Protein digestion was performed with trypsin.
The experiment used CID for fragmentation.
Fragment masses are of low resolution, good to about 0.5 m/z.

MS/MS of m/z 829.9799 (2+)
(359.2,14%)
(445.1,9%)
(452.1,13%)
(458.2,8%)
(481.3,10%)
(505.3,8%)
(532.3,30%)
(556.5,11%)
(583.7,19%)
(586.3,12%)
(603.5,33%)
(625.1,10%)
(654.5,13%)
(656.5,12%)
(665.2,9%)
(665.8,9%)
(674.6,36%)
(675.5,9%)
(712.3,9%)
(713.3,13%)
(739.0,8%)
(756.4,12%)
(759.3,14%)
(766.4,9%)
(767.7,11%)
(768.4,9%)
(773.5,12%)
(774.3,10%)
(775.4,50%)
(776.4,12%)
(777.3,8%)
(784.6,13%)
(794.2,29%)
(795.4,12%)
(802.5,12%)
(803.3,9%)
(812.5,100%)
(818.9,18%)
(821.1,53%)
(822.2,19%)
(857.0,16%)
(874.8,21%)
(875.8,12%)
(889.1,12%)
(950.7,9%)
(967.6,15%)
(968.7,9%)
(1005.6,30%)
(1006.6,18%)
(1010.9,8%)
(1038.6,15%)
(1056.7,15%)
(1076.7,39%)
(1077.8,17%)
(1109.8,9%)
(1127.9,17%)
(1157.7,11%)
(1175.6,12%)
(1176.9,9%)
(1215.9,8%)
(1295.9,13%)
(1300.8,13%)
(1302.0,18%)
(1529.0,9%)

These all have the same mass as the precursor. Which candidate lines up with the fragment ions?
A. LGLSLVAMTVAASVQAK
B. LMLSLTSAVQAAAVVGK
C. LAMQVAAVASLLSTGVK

A fits best.

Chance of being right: 99%
What each peak is:
532.3: y5+
583.7: b6+
603.5: y6+
654.5: b7+
656.5: y7-H2O+
674.6: y7+
675.5: y7+ isotope
767.7: b8-H2O+
773.5: y8+
821.1: precursor-H2O++
874.8: y9+
875.8: y9+ isotope
967.6: b10-H2O+
968.7: b10-H2O+ isotope
1005.6: y10+
1006.6: y10+ isotope
1038.6: b11-H2O+
1056.7: b11+
1076.7: y11+
1077.8: y11+ isotope
1109.8: b12-H2O+
1127.9: b12+
1175.6: y12+
1295.9: b14-H2O+
1529.0: y16-NH3+